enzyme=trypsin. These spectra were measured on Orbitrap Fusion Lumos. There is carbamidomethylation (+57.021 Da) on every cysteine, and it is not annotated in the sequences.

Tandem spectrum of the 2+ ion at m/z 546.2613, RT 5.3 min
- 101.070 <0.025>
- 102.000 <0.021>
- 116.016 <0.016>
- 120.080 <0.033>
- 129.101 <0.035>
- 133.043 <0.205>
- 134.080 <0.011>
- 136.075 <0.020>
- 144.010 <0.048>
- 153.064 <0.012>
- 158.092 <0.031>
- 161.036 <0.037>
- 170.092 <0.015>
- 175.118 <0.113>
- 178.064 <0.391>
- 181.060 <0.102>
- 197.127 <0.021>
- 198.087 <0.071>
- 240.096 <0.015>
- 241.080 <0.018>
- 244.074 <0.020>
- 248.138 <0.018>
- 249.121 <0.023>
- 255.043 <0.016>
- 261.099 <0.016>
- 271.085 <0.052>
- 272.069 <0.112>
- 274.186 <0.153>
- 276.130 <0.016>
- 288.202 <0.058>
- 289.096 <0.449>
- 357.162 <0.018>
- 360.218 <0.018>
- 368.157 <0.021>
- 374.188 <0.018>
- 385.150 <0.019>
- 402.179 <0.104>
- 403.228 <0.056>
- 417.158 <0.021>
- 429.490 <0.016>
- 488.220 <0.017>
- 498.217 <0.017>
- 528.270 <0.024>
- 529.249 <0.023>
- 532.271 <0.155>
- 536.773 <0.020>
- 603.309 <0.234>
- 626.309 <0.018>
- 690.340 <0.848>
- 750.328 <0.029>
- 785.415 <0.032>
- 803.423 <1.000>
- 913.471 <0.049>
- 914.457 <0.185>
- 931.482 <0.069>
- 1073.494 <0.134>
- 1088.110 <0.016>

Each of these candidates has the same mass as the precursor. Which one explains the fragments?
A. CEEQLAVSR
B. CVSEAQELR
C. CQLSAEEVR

Choose C, CQLSAEEVR. Per candidate, the matched b and y ions number 2 for A, 3 for B and 10 for C.

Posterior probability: 99%
Peak annotations:
175.118	y1
274.186	y2
403.228	y3
532.271	y4
603.309	y5
690.340	y6
803.423	y7
931.482	y8
289.096	b2
402.179	b3
158.092	y1-NH3
785.415	y7-H2O
913.471	y8-H2O
914.457	y8-NH3
271.085	b2-H2O
272.069	b2-NH3
385.150	b3-NH3
133.043	a1
261.099	a2
374.188	a3
417.158	internal SAEE
101.070	imm(Q)